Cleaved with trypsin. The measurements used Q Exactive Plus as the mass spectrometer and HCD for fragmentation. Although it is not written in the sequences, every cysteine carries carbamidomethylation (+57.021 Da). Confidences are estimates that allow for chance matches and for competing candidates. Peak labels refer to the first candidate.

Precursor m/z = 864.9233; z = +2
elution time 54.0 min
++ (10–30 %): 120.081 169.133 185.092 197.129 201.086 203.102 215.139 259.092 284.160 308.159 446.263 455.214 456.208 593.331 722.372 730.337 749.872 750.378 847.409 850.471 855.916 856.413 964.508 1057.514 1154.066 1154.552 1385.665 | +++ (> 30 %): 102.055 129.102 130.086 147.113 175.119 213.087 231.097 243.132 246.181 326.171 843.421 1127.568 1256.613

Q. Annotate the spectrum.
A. 147.113 y1 +K | 246.181 y2 +V | 446.263 y4 +AE | 593.331 y5 +F | 722.372 y6 +E | 850.471 y7 +K | 964.508 y8 +N | 1127.568 y9 +Y | 1256.613 y10 +E | 1385.665 y11 +E | 749.872 y12 2+ +L | 231.097 b2 +ET | 129.102 y1-H2O | 130.086 y1-NH3 | 213.087 b2-H2O | 326.171 b3-H2O | 455.214 b4-H2O | 102.055 a1 | 203.102 a2 | 855.916 precursor-H2O 2+ | 856.413 precursor-NH3 2+ | 197.129 internal TL-H2O | 201.086 internal AE | 215.139 internal TL | 243.132 internal LE | 259.092 internal EE | 120.081 imm(F) | 750.378 y12 2+ M+1

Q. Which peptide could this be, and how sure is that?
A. ETLEEYNKEFAEVK - 99%